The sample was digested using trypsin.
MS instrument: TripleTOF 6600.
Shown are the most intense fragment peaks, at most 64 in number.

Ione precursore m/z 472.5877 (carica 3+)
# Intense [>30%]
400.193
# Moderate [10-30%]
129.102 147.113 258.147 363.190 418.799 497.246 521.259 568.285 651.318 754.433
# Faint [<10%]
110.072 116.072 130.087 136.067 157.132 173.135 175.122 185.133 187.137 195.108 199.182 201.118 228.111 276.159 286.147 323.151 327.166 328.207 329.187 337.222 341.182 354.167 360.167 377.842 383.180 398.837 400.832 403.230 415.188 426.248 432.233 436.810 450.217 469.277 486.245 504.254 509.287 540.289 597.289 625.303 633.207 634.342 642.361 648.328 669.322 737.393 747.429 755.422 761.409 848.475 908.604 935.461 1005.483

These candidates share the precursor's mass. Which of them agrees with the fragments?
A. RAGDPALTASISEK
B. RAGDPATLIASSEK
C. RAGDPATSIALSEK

B, sequence RAGDPATLIASSEK. Matched b and y fragment ions: 9 for A, 12 for B and 9 for C.

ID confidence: very strong
Peaks accounted for: y1-H2O (129.102), y1-NH3 (130.087), y1 (147.113), y2-H2O (258.147), y2 (276.159), y3 (363.190), b4 (400.193), y4 (450.217), b5 (497.246), y5 (521.259), a6 (540.289), b6 (568.285), y6 (634.342), b7-H2O (651.318), b7 (669.322), y7 (747.429), y8 (848.475)